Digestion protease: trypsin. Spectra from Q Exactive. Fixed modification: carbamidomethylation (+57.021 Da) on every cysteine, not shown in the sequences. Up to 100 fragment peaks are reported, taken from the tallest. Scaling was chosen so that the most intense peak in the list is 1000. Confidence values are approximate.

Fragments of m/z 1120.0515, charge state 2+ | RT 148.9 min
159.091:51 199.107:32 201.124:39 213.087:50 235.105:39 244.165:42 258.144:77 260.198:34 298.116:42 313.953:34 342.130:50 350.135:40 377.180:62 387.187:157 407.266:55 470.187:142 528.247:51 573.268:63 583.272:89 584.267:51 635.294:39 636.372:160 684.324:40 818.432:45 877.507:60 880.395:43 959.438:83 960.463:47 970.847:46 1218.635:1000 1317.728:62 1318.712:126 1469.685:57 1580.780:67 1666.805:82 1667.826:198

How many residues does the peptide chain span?
Peptide length = 19 residues.

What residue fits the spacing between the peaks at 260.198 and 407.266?
With a residue mass of 147.068, phenylalanine (F) matches the gap of 147.068.

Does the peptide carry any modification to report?
No, none.

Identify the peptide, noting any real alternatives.
SGLEWSDFVPEDQITQFLK
Chance of being right: 0.99

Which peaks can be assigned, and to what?
159.09 [Imm-W]; 258.14 [b3]; 260.20 [y2]; 342.13 [internal PED]; 350.14 [internal SDF]; 377.18 [internal TQF]; 387.19 [b4]; 407.27 [y3]; 470.19 [internal PEDQ]; 573.27 [b5]; 583.27 [internal PEDQI]; 636.37 [y5]; 684.32 [internal PEDQIT]; 877.51 [y7]; 1218.64 [y10]; 1317.73 [y11]; 1666.81 [y14]